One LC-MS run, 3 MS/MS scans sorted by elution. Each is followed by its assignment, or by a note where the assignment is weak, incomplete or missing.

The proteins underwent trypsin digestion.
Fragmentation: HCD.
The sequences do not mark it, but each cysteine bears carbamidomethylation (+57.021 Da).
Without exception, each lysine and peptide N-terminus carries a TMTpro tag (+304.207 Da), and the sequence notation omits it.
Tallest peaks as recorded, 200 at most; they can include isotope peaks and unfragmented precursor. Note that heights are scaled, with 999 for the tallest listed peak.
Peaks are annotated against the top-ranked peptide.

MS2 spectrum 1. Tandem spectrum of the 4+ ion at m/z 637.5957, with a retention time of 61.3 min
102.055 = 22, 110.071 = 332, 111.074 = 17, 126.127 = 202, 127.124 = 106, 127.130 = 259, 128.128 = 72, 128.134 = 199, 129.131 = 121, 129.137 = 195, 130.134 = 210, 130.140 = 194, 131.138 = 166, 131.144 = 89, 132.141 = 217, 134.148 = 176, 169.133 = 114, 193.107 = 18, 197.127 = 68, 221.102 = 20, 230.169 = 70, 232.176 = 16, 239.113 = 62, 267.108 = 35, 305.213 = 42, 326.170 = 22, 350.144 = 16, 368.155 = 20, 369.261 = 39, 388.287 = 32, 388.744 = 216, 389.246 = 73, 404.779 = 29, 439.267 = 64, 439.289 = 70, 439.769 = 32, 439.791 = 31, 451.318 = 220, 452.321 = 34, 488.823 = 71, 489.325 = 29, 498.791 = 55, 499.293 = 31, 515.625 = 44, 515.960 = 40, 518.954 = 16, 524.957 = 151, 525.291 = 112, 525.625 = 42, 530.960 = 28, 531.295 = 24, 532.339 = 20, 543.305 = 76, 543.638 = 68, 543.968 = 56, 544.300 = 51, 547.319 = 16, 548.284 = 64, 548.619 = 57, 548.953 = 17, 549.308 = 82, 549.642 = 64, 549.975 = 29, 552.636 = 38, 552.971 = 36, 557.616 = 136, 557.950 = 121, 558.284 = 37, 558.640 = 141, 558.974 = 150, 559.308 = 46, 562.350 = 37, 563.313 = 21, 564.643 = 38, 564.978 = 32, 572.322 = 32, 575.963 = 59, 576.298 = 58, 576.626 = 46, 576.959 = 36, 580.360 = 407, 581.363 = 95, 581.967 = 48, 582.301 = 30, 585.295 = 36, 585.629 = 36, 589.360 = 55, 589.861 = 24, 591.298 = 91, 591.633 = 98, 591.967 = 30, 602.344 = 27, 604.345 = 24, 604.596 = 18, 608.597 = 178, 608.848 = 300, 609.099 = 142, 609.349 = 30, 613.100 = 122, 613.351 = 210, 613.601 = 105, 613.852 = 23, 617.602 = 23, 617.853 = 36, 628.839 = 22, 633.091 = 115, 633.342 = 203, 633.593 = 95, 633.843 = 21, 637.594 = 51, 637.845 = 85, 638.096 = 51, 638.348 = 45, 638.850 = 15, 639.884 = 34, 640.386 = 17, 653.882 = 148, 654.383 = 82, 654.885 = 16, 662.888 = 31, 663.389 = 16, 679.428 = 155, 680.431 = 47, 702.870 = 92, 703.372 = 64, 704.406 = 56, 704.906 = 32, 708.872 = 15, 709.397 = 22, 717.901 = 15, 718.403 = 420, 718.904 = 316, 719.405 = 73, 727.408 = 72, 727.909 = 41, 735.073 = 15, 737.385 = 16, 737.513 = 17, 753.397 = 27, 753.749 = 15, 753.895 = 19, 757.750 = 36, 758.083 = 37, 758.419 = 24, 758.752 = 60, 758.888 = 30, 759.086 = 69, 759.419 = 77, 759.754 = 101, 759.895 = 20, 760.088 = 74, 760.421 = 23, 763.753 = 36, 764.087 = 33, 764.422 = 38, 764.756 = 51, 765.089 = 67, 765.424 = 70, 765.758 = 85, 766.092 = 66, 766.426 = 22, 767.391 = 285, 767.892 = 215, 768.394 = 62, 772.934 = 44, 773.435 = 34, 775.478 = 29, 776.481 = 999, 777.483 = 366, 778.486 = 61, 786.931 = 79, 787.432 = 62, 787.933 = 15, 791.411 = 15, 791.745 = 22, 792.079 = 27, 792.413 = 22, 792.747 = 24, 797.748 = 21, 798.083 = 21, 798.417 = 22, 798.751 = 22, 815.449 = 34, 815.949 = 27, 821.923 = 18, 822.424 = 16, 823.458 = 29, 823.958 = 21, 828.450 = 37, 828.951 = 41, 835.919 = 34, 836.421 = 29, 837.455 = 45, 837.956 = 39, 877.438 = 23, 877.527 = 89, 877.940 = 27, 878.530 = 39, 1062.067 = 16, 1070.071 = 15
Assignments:
102.055: immonium E
110.071: immonium H
111.074: immonium H iso1
126.127: reporter ion
127.124: reporter ion
127.130: reporter ion
128.128: reporter ion
128.134: reporter ion
129.131: reporter ion
129.137: reporter ion
130.134: reporter ion
130.140: reporter ion
131.138: reporter ion
131.144: reporter ion
132.141: reporter ion
134.148: reporter ion
169.133: int. PV-CO
197.127: int. PV
221.102: int. HT-H2O
239.113: int. HT
267.108: int. EH
305.213: cleaved tag
326.170: int. PVE
350.144: int. EHT-H2O
368.155: int. EHT
369.261: b1++
388.744: y4++
389.246: y4++ iso1
404.779: b2++
439.267: y5++
439.289: b3-H3PO4++
439.769: y5++ iso1
439.791: b3-H3PO4++ iso1
451.318: y1+
452.321: y1+ iso1
488.823: b4-H3PO4++
489.325: b4-H3PO4++ iso1
498.791: y6-H2O++
499.293: y6-H2O++ iso1
532.339: b5-H3PO4++
557.616: b9+++
557.950: b9+++ iso1
558.284: b9+++ iso2
562.350: y2-H2O+
563.313: y7-H2O++
572.322: y7++
580.360: y2+
581.363: y2+ iso1
589.360: b6-H3PO4++
589.861: b6-H3PO4++ iso1
591.298: b10+++
591.633: b10+++ iso1
591.967: b10+++ iso2
613.100: precursor-H3PO4++++
613.351: precursor-H3PO4++++ iso1
613.601: precursor-H3PO4++++ iso2
613.852: precursor-H3PO4++++ iso3
633.091: precursor-H2O++++
633.342: precursor-NH3++++
633.593: precursor-NH3++++ iso1
633.843: precursor-NH3++++ iso2
637.594: precursor++++
637.845: precursor++++ iso1
638.096: precursor++++ iso2
638.348: precursor++++ iso3
653.882: b7-H3PO4++
654.383: b7-H3PO4++ iso1
654.885: b7-H3PO4++ iso2
679.428: y3+
680.431: y3+ iso1
702.870: b7++
703.372: b7++ iso1
718.403: b8-H3PO4++
718.904: b8-H3PO4++ iso1
719.405: b8-H3PO4++ iso2
737.513: b1+
767.391: b8++
767.892: b8++ iso1
768.394: b8++ iso2
776.481: y4+
777.483: y4+ iso1
778.486: y4+ iso2
786.931: b9-H3PO4++
787.432: b9-H3PO4++ iso1
787.933: b9-H3PO4++ iso2
835.919: b9++
836.421: b9++ iso1
837.455: b10-H3PO4++
837.956: b10-H3PO4++ iso1
877.438: b10-H2O++
877.527: y5+
877.940: b10-H2O++ iso1
878.530: y5+ iso1
Best hit: KAS(+79.97)VSNEEHTPVEK 0.98
PTMs: phosphorylation on S3
Measured neutral mass: 2546.354 Da

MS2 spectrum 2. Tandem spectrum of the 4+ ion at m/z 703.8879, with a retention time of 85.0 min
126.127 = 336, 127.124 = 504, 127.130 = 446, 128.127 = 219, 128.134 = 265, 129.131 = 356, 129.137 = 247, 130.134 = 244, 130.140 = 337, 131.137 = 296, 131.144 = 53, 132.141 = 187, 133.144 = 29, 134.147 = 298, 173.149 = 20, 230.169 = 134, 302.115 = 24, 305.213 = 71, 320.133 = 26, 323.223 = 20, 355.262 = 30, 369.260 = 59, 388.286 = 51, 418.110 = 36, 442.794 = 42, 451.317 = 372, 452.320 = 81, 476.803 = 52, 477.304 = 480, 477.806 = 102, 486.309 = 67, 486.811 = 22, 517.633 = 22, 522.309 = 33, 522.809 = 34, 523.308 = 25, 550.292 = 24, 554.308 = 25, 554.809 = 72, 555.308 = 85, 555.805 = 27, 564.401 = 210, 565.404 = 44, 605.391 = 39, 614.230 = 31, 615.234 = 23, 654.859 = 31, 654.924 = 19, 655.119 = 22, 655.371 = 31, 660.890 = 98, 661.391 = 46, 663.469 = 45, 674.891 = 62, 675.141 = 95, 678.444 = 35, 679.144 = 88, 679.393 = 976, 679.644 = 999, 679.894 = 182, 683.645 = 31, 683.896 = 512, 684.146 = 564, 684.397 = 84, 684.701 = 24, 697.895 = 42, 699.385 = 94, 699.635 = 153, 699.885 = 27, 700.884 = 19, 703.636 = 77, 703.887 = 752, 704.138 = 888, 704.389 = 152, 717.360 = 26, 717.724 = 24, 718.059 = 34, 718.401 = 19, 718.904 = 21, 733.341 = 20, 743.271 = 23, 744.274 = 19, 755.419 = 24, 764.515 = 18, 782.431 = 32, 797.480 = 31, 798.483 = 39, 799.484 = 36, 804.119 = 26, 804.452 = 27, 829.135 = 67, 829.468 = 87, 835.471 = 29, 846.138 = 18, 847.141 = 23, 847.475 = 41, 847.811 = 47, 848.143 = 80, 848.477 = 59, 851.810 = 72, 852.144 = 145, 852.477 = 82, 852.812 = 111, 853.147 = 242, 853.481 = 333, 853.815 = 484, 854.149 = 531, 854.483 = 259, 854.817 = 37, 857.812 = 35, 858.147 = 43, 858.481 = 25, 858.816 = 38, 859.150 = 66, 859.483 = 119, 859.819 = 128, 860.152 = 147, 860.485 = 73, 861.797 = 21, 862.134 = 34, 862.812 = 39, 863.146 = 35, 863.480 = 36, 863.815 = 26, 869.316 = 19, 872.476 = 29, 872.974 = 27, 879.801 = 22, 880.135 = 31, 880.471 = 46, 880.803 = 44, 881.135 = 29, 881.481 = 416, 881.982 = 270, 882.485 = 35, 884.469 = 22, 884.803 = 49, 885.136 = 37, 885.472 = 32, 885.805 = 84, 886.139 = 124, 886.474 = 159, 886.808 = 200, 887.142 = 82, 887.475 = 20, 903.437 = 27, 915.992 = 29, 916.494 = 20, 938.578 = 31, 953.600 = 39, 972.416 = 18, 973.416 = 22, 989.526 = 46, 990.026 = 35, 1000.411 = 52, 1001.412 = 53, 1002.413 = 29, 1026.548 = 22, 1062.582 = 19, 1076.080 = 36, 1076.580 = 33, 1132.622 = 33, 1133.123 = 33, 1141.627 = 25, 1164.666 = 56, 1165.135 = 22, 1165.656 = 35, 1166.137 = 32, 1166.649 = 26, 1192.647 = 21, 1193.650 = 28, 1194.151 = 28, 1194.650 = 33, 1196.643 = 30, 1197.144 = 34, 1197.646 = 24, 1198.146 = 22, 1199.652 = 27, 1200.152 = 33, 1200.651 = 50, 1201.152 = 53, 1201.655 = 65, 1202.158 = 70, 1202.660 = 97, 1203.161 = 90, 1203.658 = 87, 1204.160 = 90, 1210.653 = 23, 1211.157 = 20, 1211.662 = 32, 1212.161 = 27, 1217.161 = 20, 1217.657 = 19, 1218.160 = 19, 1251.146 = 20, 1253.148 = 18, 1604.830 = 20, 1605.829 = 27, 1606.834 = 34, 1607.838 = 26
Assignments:
126.127: reporter ion
127.124: reporter ion
127.130: reporter ion
128.127: reporter ion
128.134: reporter ion
129.131: reporter ion
129.137: reporter ion
130.134: reporter ion
130.140: reporter ion
131.137: reporter ion
131.144: reporter ion
132.141: reporter ion
133.144: reporter ion
134.147: reporter ion
305.213: cleaved tag
369.260: b1++
442.794: b2++
451.317: y1+
452.320: y1+ iso1
477.304: b3-H3PO4++
477.806: b3-H3PO4++ iso1
550.292: b8+++
564.401: y2+
565.404: y2+ iso1
660.890: y9++
661.391: y9++ iso1
663.469: y3+
679.393: precursor-H3PO4++++
679.644: precursor-H3PO4++++ iso1
679.894: precursor-H3PO4++++ iso2
697.895: b7-H3PO4++
699.385: precursor-H2O++++
699.635: precursor-NH3++++
699.885: precursor-NH3++++ iso1
703.887: precursor++++
704.138: precursor++++ iso1
704.389: precursor++++ iso2
717.360: b13+++
764.515: y4+
782.431: y11++
872.476: y13-H2O++
872.974: y13-H2O++ iso1
881.481: y13++
881.982: y13++ iso1
882.485: y13++ iso2
915.992: y14-H3PO4++
916.494: y14-H3PO4++ iso1
938.578: y6+
953.600: b3-H3PO4+
989.526: y15-H3PO4++
990.026: y15-H3PO4++ iso1
1026.548: b13-H3PO4++
1076.080: b14-H3PO4++
1076.580: b14-H3PO4++ iso1
1132.622: b15-H3PO4++
1133.123: b15-H3PO4++ iso1
1164.666: y8+
Best hit: KFS(+79.97)PTQDRPESSTVLK 0.95
PTMs: phosphorylation on S3
Measured neutral mass: 2811.522 Da

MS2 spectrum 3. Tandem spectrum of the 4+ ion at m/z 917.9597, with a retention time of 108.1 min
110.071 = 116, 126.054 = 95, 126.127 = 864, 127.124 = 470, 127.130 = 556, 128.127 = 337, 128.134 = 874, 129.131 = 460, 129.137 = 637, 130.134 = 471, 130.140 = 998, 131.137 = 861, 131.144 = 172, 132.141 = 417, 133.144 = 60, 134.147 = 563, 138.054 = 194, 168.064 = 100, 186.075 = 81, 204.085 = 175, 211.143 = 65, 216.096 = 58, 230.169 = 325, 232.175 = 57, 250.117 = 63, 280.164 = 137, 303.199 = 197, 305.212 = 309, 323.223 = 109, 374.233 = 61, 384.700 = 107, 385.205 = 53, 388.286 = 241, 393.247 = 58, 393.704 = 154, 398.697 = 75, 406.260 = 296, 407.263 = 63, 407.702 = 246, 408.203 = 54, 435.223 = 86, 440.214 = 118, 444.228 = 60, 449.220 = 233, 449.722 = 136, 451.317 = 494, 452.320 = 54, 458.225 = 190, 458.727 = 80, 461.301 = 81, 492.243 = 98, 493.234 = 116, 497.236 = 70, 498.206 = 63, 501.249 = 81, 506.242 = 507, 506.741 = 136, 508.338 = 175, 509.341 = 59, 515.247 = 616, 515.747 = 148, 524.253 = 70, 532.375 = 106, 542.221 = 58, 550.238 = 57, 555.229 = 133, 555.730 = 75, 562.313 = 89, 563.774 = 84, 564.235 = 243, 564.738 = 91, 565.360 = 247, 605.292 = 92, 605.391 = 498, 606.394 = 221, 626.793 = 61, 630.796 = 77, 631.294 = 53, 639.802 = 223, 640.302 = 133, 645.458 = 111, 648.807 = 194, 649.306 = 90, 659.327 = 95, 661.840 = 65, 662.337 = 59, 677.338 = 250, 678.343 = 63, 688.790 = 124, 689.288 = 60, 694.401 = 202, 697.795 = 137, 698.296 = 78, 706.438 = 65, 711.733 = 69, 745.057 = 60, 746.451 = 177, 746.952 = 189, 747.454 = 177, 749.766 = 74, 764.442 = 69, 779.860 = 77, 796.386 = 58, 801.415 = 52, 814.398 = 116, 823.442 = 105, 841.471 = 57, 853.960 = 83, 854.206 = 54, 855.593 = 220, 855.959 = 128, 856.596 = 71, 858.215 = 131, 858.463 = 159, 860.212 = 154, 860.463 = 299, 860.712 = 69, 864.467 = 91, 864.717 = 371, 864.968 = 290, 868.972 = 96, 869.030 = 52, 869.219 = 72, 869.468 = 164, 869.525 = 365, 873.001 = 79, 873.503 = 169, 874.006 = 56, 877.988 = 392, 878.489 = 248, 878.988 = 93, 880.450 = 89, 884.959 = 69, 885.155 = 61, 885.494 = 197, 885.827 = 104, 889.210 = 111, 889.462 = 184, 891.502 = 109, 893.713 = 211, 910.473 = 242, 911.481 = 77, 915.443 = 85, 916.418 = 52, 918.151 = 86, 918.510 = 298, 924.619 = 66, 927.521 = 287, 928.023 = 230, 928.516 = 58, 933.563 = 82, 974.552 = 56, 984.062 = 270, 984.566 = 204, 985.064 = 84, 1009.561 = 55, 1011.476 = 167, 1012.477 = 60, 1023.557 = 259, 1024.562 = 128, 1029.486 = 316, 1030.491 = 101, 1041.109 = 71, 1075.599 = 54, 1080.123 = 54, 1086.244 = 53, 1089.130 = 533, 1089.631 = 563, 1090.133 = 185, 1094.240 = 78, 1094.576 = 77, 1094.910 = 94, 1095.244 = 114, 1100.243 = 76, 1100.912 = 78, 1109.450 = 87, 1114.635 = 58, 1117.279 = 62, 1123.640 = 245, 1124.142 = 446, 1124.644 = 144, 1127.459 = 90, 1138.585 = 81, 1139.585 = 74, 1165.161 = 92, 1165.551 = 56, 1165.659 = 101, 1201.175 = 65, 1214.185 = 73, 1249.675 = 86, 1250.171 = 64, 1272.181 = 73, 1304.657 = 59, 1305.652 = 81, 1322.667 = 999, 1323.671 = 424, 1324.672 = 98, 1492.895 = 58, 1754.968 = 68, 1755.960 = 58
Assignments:
110.071: immonium H
126.127: reporter ion
127.124: reporter ion
127.130: reporter ion
128.127: reporter ion
128.134: reporter ion
129.131: reporter ion
129.137: reporter ion
130.134: reporter ion
130.140: reporter ion
131.137: reporter ion
131.144: reporter ion
132.141: reporter ion
133.144: reporter ion
134.147: reporter ion
211.143: int. PL
216.096: int. TN
305.212: cleaved tag
406.260: b1+
407.263: b1+ iso1
407.702: b5-H3PO4++
408.203: b5-H3PO4++ iso1
451.317: y1+
452.320: y1+ iso1
458.225: b6-H3PO4++
458.727: b6-H3PO4++ iso1
498.206: b6-H2O++
515.247: b7-H3PO4++
515.747: b7-H3PO4++ iso1
532.375: int. VK
555.229: b7-H2O++
555.730: b7-H2O++ iso1
562.313: b3-H3PO4+
563.774: b8-H3PO4++
564.235: b7++
564.738: b7++ iso1
565.360: y2+
645.458: int. LVK
661.840: y9++
662.337: y9++ iso1
677.338: b4-H3PO4+
678.343: b4-H3PO4+ iso1
694.401: y3+
697.795: b10-H3PO4++
698.296: b10-H3PO4++ iso1
814.398: b5-H3PO4+
823.442: y4+
855.593: int. PLLVK
856.596: int. PLLVK iso1
869.468: y10-NH3++
877.988: y10++
878.489: y10++ iso1
878.988: y10++ iso2
910.473: y5+
911.481: y5+ iso1
915.443: b6-H3PO4+
927.521: y11++
928.023: y11++ iso1
984.062: y12++
984.566: y12++ iso1
985.064: y12++ iso2
1023.557: y6+
1024.562: y6+ iso1
1029.486: b7-H3PO4+
1030.491: b7-H3PO4+ iso1
1080.123: y14-H2O++
1089.130: y14++
1089.631: y14++ iso1
1090.133: y14++ iso2
1109.450: b7-H2O+
1123.640: y15-H3PO4++
1124.142: y15-H3PO4++ iso1
1124.644: y15-H3PO4++ iso2
1127.459: b7+
1138.585: y7+
1139.585: y7+ iso1
1304.657: y9-H2O+
1305.652: y9-NH3+
1322.667: y9+
1323.671: y9+ iso1
1324.672: y9+ iso2
1754.968: y10+
1755.960: y10+ iso1
Best hit: TSS(+79.97)DHTNPTS(+79.97)PLLVKPSDLSEENK 0.55 / TS(+79.97)SDHTNPTS(+79.97)PLLVKPSDLSEENK 0.40
The peaks do not settle the modification site.
Measured neutral mass: 3667.810 Da